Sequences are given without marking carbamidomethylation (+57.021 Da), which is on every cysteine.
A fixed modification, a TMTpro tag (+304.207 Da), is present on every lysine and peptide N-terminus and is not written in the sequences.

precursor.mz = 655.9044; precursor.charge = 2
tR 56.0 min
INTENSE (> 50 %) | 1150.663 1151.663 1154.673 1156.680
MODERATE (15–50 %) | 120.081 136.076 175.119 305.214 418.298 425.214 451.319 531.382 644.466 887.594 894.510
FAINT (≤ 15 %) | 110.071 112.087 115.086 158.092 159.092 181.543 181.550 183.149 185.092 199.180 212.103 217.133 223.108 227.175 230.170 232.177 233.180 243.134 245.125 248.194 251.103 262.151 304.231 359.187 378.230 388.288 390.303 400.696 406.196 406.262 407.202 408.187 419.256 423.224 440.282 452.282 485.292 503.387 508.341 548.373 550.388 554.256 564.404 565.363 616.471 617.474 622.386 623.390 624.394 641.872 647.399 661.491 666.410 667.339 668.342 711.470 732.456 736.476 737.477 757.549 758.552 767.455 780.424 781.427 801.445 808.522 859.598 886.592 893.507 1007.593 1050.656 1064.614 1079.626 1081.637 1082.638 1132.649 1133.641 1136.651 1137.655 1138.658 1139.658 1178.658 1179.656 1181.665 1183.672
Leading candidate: LLILEYSR
Probability correct: 0.99
Modifications: only the fixed ones
Formula: C55[13C]7H104N12[15N]2O16
Precursor mass error: +0.9 ppm
Cleavages seen: 7 of 7
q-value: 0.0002
Source protein: Nardilysin (Nrdc, Q8BHG1)
Protein's organism: Mus musculus
Neutral mass: 1309.794 Da
Order not shown by the fragments: none
Peak labels:
112.09 immonium R-NH3
136.08 immonium Y
158.09 y1-NH3
175.12 y1
245.13 y2-NH3
262.15 y2
305.21 whole tag
390.30 a1
406.20 internal LEY
407.20 y3-H2O
408.19 y3-NH3
418.30 b1
425.21 y3
503.39 a2
531.38 b2
554.26 y4
616.47 a3
644.47 b3
667.34 y5
757.55 b4
780.42 y6
886.59 b5
893.51 y7

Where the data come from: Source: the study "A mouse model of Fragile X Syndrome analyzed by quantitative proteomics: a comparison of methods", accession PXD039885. The analysed material came from Mus musculus. Experimental condition: material: cerebellum; tmt mix: wild type and Fmr1 knockout. Proteins were proteolysed with trypsin. Instrument: Orbitrap Eclipse; fragmentation: HCD.